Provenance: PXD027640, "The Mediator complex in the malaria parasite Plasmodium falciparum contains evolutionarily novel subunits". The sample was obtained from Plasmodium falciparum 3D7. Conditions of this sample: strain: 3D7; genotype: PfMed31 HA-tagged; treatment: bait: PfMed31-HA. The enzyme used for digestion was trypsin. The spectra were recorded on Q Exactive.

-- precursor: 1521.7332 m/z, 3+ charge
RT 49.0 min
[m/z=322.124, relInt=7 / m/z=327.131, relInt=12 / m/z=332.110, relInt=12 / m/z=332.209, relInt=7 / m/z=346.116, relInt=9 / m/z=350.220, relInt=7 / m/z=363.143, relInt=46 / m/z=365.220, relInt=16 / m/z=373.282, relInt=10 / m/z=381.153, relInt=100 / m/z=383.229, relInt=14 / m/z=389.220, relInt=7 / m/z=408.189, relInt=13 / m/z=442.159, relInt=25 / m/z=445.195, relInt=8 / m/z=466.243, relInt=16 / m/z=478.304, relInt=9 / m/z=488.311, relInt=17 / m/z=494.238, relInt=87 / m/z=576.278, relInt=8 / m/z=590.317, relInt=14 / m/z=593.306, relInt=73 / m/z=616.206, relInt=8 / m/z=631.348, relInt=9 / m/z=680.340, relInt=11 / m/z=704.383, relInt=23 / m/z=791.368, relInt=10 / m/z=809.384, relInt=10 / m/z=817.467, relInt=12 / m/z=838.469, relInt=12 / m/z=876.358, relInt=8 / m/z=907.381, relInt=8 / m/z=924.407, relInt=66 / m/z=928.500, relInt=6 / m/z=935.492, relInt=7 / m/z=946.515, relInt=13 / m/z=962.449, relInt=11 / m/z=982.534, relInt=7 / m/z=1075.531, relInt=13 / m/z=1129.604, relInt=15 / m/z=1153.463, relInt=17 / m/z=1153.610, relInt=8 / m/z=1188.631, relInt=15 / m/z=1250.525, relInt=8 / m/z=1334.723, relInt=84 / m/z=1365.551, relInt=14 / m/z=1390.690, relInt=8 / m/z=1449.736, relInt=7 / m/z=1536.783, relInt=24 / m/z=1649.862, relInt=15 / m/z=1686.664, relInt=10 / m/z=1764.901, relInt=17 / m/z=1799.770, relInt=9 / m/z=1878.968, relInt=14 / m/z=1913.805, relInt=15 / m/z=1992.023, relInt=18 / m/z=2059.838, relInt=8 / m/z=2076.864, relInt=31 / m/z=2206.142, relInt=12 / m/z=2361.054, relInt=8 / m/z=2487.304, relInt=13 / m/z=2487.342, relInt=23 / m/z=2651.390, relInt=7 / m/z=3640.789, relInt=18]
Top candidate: NEHLVSEDPNDDC(+71.04)FINYPLATINLDISDPYKEISEDLIK
Reliability: moderate, 75%
Competing matches: something unlisted, very low, 25%
Neutral mass: 4562.178 Da
Ion assignments:
- y3, 373.282
- y4, 488.311
- y6, 704.383
- y7, 817.467
- y8, 946.515
- y11, 1334.723
- y12, 1449.736
- y13, 1536.783
- y14, 1649.862
- y15, 1764.901
- y17, 1992.023
- y19, 2206.142
- y22, 2487.304
- b3, 381.153
- b4, 494.238
- b5, 593.306
- b6, 680.340
- b7, 809.384
- b8, 924.407
- b11, 1250.525
- b12, 1365.551
- b14, 1686.664
- b15, 1799.770
- b16, 1913.805
- b17, 2076.864
- y8-H2O, 928.500
- b3-H2O, 363.143
- b5-NH3, 576.278
- b7-H2O, 791.368
- b8-NH3, 907.381
- b17-NH3, 2059.838
- a4, 466.243
- C(+71.04)F internal, 322.124
- DPN internal, 327.131
- SED internal, 332.110
- HLV internal, 350.220
- PLAT internal, 383.229
- PYK internal, 389.220
- DPND internal, 442.159
- ISED internal, 445.195
- PNDDC(+71.04) internal, 616.206
- PYKEI internal, 631.348